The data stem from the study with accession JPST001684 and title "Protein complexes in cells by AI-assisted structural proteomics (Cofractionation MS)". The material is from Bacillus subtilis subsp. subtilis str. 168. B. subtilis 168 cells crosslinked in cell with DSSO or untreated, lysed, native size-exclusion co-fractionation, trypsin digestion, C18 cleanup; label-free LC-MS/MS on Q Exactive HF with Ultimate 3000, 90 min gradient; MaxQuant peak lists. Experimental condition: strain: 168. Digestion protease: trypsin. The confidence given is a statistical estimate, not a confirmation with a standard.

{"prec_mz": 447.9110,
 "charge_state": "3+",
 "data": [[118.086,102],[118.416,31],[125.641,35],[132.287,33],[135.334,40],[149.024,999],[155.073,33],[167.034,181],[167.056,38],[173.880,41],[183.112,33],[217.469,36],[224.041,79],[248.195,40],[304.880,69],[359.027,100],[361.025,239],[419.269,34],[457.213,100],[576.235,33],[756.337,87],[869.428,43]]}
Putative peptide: RGDGAPMAIIELV
Match confidence: 90%
Alternatives: none
Elemental formula: C58H100N16O18S
Monoisotopic mass: 1340.7122 Da
Mass error: -0.8 ppm
Matched intensity: 14%
Bond coverage: 4 of 12
Protein: Large ribosomal subunit protein bL17 (rplQ, P20277)
Residues: 108-120
Annotation: 118.086 y1+ | 457.213 b5+ | 756.337 b8+ | 869.428 b9+